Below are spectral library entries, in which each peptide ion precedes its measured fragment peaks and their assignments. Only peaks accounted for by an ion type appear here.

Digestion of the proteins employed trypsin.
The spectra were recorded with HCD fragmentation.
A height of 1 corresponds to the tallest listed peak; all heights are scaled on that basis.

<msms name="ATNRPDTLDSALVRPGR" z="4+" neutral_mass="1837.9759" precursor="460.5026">
<mz_array>173.092 175.120 329.195 428.262 485.775 542.320 556.308 556.639 567.344 589.991 592.844 655.321 698.881 756.362</mz_array>
<intensity_array>0.141 0.213 0.124 0.597 0.547 0.136 0.868 1.000 0.114 0.724 0.108 0.107 0.229 0.107</intensity_array>
<assignment>"b2+" "y1+" "y3+" "y8++" "y9++" "y10++" "y15+++" "y15+++ isotope" "y5-NH3+" "y16+++" "y11++" "b6+" "y13++" "b7+"</assignment>
</msms>
Confidence: 99%